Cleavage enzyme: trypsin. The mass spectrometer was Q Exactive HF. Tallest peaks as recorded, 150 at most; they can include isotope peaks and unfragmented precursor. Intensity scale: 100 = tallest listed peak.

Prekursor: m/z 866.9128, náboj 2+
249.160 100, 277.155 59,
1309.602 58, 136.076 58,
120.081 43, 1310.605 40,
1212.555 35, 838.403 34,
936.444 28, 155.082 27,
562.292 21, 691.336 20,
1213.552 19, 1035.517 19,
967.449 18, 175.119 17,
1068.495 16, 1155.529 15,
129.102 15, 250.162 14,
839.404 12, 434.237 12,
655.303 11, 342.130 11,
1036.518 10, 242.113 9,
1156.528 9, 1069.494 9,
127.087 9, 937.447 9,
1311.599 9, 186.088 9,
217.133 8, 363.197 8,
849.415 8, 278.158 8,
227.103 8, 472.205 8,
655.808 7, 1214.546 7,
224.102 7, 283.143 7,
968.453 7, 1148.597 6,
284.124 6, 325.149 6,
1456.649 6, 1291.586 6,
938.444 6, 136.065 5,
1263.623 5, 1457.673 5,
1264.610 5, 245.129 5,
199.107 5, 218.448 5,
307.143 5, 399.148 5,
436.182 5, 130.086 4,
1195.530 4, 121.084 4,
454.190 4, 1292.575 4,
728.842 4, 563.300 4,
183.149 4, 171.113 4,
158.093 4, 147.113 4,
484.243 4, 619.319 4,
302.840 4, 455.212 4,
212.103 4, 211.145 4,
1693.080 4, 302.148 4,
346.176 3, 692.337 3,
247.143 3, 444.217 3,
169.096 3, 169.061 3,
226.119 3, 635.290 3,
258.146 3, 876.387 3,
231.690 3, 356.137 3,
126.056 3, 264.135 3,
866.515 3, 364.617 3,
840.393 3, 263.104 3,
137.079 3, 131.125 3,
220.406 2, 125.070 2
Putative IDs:
1. IYFPGSTEFEQASTR | 99%
Mods: none
Chemical formula: C78H113N19O26
Theoretical neutral mass: 1731.8104 Da
Mass error: +0.4 ppm
Matched intensity: 72%
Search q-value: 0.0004
Measured neutral mass: 1731.811 Da
Assigned peaks: 175.119 y1; 363.197 y3; 434.237 y4; 562.292 y5; 691.336 y6; 838.403 y7; 967.449 y8; 1068.495 y9; 1155.529 y10; 1212.555 y11; 1309.602 y12; 655.303 y12^2; 728.842 y13^2; 277.155 b2; 1457.673 b13; 158.093 y1-17; 346.176 y3-17; 1195.530 y11-17; 1291.586 y12-18; 249.160 a2; 127.087 PG-28 internal; 155.082 PG internal; 217.133 FP-28 internal; 224.102 PGS-18 internal; 242.113 PGS internal; 245.129 FP internal; 302.148 FPG internal; 472.205 PGSTE internal; 120.081 immonium F; 136.076 immonium Y; 121.084 immonium F 13C; 137.079 immonium Y 13C; 250.162 a2 13C; 278.158 b2 13C; 563.300 y5 13C; 655.808 y12^2 13C; 692.337 y6 13C; 839.404 y7 13C; 968.453 y8 13C; 1069.494 y9 13C; 1156.528 y10 13C; 1213.552 y11 13C; 1214.546 y11 13C2; 1310.605 y12 13C; 1311.599 y12 13C2